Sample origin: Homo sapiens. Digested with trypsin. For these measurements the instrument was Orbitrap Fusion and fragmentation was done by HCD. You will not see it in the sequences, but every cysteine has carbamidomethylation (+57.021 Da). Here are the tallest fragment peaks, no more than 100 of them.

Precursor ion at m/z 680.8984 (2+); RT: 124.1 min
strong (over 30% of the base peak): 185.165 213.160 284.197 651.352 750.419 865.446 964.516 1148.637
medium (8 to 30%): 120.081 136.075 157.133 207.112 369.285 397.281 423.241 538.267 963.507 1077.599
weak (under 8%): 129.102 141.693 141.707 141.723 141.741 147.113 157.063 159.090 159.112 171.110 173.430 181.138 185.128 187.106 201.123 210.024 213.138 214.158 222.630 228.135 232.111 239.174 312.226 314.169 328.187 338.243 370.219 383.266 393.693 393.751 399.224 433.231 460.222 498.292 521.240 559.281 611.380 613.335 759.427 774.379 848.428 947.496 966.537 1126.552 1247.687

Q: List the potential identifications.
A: LVAIVDVIDQNR[Label:13C(6)], 99%

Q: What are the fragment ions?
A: 181.138 is y1; 423.241 is y3; 538.267 is y4; 651.352 is y5; 750.419 is y6; 865.446 is y7; 433.231 is y7(2+); 964.516 is y8; 1077.599 is y9; 1148.637 is y10; 213.160 is b2; 284.197 is b3; 397.281 is b4; 611.380 is b6; 521.240 is y4-17; 848.428 is y7-17; 947.496 is y8-17; 185.165 is a2; 369.285 is a4; 157.133 is int(AI-28); 185.128 is int(AI); 314.169 is int(VDV); 328.187 is int(IVD); 383.266 is int(VAIV); 399.224 is int(AIVD)

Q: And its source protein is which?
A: Large ribosomal subunit protein eL14 (RPL14, P50914), residues 24 to 35.

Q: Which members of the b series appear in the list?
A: b2, b3, b4 and b6.

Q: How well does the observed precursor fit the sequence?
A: +0.4 ppm, based on a calculated m/z of 680.8981.

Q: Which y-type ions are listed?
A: y1, y3, y4, y5, y6, y7, y8, y9 and y10.